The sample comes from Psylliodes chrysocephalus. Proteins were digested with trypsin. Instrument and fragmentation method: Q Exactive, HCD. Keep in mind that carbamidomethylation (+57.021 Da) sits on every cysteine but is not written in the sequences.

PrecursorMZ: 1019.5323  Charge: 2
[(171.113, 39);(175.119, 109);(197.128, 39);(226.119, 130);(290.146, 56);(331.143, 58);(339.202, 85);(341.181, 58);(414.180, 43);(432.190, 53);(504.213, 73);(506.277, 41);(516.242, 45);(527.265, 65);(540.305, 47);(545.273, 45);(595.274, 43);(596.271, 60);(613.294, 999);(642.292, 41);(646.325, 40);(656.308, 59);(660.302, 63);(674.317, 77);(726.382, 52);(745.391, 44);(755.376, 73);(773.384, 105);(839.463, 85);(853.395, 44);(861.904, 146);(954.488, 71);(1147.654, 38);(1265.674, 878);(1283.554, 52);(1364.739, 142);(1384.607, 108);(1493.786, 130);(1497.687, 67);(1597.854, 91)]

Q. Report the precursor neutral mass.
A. It is 2037.050 Da, since (m/z − 1.00728) × 2 gives that value.

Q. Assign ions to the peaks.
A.
| m/z | ion |
|---|---|
| 171.113 | b2 |
| 175.119 | y1 |
| 197.128 | internal VP |
| 290.146 | y2 |
| 331.143 | b3 |
| 414.180 | b4-H2O |
| 432.190 | b4 |
| 504.213 | internal CTLE |
| 516.242 | y4 |
| 527.265 | b5-H2O |
| 540.305 | internal PTIDL |
| 545.273 | b5 |
| 596.271 | y5-NH3 |
| 613.294 | y5 |
| 646.325 | a6 |
| 656.308 | b6-H2O |
| 674.317 | b6 |
| 726.382 | y6 |
| 745.391 | a7 |
| 755.376 | b7-H2O |
| 773.384 | b7 |
| 839.463 | y7 |
| 954.488 | y8 |
| 1265.674 | y11 |
| 1364.739 | y12 |
| 1493.786 | y13 |

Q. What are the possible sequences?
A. GICTLEVPTIDLIPPEDR [99%]

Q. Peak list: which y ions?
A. y1, y2, y4, y5, y6, y7, y8, y11, y12 and y13.

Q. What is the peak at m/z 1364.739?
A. You are looking at y12 at m/z 1364.739, which corresponds to the last 12 residues (VPTIDLIPPEDR), charge 1+.

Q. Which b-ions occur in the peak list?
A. b2, b3, b4, b5, b6 and b7.